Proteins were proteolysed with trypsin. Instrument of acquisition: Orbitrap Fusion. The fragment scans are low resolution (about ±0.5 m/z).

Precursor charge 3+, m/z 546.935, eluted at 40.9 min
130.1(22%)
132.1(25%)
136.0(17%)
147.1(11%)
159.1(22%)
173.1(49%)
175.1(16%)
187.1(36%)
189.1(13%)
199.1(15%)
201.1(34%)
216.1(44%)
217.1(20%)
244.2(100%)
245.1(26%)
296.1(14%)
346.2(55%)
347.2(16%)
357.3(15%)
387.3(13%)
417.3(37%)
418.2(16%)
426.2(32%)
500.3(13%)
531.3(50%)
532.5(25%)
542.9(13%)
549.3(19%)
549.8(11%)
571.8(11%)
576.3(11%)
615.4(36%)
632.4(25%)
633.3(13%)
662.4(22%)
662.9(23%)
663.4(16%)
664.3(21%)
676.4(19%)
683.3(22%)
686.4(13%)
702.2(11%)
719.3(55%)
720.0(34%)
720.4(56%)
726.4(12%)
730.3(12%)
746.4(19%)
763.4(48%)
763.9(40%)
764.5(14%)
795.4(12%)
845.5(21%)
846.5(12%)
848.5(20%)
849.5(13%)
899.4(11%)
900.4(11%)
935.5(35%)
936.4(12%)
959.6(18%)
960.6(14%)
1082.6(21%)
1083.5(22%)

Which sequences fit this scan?
GWISIFSESTNAGNR
Certainty: 99%

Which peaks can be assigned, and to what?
[(175.1, "y1"), (346.2, "y3"), (417.3, "y4"), (531.3, "y5"), (632.4, "y6"), (719.3, "y7"), (848.5, "y8"), (935.5, "y9"), (1082.6, "y10"), (244.2, "b2"), (357.3, "b3"), (615.4, "y6-NH3"), (426.2, "b4-H2O"), (686.4, "b6-H2O"), (387.3, "b7-H2O++"), (216.1, "a2"), (159.1, "W immonium"), (633.3, "y6 M+1"), (849.5, "y8 M+1"), (936.4, "y9 M+1")]

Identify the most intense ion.
m/z 244.2 is assigned as b2, that is, the first 2 residues (GW), charge 1+.

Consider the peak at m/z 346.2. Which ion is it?
Ion y3 is the peak at m/z 346.2: the last 3 residues (GNR), charge 1+.

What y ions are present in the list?
y1, y3, y4, y5, y6, y7, y8, y9 and y10.